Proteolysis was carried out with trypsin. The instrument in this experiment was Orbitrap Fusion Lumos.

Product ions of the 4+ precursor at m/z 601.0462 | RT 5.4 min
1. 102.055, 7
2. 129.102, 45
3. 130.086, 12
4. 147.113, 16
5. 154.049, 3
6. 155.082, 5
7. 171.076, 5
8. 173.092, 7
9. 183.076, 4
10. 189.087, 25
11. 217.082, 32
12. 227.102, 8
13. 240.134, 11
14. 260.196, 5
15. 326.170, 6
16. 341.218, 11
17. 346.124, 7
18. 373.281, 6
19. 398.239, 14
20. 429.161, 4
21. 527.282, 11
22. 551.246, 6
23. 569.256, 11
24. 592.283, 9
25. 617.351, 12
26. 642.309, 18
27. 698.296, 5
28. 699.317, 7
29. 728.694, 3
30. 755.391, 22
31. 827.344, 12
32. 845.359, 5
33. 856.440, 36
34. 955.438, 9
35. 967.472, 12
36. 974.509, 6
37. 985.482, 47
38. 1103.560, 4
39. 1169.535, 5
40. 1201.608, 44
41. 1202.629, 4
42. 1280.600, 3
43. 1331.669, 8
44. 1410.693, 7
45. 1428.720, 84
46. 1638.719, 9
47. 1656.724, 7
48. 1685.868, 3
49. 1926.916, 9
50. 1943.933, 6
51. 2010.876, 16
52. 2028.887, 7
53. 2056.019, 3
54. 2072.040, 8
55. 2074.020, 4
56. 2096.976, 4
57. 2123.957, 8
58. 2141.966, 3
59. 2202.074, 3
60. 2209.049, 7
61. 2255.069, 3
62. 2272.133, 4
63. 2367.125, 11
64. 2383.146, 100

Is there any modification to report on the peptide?
No.

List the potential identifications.
EAEKEEEKPEVENDKEDLLK [0.99]

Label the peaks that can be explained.
* 147.113 = y_1
* 260.196 = y_2
* 373.281 = y_3
* 617.351 = y_5
* 974.509 = y_8
* 1103.560 = y_9
* 1202.629 = y_10
* 1331.669 = y_11
* 1428.720 = y_12
* 1685.868 = y_14
* 1943.933 = y_16
* 2072.040 = y_17
* 2272.133 = y_19
* 845.359 = b_7
* 1656.724 = b_14
* 2028.887 = b_17
* 2141.966 = b_18
* 2255.069 = b_19
* 129.102 = y_1-18
* 130.086 = y_1-17
* 1926.916 = y_16-17
* 183.076 = b_2-18
* 569.256 = b_5-18
* 698.296 = b_6-18
* 827.344 = b_7-18
* 955.438 = b_8-18
* 1280.600 = b_11-18
* 1638.719 = b_14-18
* 2010.876 = b_17-18
* 2123.957 = b_18-18
* 102.055 = a_1
* 173.092 = a_2
* 326.170 = int. PEV

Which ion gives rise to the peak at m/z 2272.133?
The ion observed at m/z 2272.133 is y_19. It represents the last 19 residues (AEKEEEKPEVENDKEDLLK), charge 1+.

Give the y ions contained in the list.
y1, y2, y3, y5, y8, y9, y10, y11, y12, y14, y16, y17 and y19.

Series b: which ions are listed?
b7, b14, b17, b18 and b19.